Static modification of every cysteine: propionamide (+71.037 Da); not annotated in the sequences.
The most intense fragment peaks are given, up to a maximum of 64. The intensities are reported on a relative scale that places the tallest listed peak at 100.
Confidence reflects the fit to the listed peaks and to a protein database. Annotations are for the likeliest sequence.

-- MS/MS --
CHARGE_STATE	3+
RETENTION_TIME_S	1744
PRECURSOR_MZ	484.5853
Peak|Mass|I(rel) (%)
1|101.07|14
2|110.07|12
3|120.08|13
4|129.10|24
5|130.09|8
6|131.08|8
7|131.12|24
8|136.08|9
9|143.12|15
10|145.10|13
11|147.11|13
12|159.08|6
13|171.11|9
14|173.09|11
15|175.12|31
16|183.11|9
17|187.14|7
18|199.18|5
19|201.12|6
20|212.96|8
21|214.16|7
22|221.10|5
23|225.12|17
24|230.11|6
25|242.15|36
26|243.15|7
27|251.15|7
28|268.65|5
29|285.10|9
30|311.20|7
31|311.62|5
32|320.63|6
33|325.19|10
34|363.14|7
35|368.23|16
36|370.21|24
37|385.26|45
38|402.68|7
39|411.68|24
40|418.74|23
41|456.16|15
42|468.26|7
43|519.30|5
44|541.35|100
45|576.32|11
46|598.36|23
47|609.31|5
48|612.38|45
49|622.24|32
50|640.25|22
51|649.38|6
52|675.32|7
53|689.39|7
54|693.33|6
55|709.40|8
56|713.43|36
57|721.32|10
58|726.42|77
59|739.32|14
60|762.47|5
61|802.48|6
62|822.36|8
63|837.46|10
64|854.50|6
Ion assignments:
175.12 → y1
385.26 → y3
541.35 → y5
612.38 → y6
713.43 → y7
285.10 → b2
456.16 → b5
640.25 → b7
320.63 → b7²⁺
739.32 → b8
368.23 → y3-NH3
221.10 → b2-CH4SO
622.24 → b7-H2O
311.62 → b7-H2O²⁺
675.32 → b8-CH4SO
411.68 → b9-H2O²⁺
145.10 → int. TA-CO
173.09 → int. TA
183.11 → int. VT-H2O
201.12 → int. VT
230.11 → int. TAG
110.07 → imm H
Best candidate: M(+15.99)HGGGPSVTAGVPLR - high
Mods: oxidation on M1
Molecular formula: C61H102N20O19S
Monoisotopic mass: 1450.7351 Da
Explained intensity: 47%
Cleavages seen: 8 of 14
Species: Bos taurus

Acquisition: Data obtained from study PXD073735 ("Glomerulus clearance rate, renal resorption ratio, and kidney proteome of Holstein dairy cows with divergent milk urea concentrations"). The biological source of the sample is Bos taurus. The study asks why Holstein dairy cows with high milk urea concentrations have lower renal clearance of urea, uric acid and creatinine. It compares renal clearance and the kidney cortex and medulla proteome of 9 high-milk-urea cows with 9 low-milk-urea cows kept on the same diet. Conditions of this sample: strain: German Holstein; material: kidney cortex and medulla; medium: total mixed ration, 15% crude protein. The sample was digested using trypsin. The experiment used Q Exactive HF as its mass spectrometer.